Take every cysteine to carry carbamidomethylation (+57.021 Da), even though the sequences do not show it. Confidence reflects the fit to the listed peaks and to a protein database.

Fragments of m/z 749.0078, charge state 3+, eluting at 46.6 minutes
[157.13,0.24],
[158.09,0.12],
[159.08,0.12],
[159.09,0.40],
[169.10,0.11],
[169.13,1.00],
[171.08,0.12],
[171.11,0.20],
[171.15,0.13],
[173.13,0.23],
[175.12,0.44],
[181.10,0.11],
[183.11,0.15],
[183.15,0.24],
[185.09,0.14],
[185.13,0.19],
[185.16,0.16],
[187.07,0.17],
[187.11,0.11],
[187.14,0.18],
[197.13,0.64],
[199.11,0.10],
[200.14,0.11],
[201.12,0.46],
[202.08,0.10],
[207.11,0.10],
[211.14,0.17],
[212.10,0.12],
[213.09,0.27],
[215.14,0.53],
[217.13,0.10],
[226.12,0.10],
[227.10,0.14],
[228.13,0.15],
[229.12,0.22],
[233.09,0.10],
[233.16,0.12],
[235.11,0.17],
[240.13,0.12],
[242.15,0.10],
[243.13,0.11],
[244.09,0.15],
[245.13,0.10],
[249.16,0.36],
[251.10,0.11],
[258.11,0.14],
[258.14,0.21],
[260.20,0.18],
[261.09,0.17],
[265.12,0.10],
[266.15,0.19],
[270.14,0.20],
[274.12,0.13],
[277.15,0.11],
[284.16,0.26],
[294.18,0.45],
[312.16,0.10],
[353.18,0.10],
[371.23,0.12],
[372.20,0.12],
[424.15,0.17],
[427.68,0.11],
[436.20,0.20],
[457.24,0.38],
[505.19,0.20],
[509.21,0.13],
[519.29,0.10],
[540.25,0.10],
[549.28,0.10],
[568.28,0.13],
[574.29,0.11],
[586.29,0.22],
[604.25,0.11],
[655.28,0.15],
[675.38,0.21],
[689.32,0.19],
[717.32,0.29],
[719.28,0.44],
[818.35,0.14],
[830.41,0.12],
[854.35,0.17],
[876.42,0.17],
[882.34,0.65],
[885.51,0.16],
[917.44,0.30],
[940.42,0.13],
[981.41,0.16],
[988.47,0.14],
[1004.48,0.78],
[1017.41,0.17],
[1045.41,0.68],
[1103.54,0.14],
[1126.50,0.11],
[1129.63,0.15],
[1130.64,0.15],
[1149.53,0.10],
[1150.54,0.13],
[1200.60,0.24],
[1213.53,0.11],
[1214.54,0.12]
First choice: M(ox)GYHVDYYPVSSLMEYFK, probability 98%
Molecular formula: C105H145N21O30S2; Calculated monoisotopic mass: 2243.9908 Da; Mass error: +4.8 ppm; Share of listed intensity explained: 34%; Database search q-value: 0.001
Ion assignments:
244.09,b4-H2O++
266.15,internal PVS-H2O
277.15,y2-NH3
284.16,internal PVS
294.18,y2
424.15,internal MEY
457.24,y3
505.19,b4
540.25,b5-CH4SO
568.28,y4-H2O
586.29,y4
604.25,b5
655.28,b6-CH4SO
717.32,y5
719.28,b6
818.35,b7-CH4SO
830.41,y6
854.35,a7
882.34,b7
917.44,y7
981.41,b8-CH4SO
1004.48,y8
1017.41,a8
1045.41,b8
1103.54,y9
1200.60,y10

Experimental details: Digestion was done with trypsin. Run on Q Exactive, fragmented with HCD.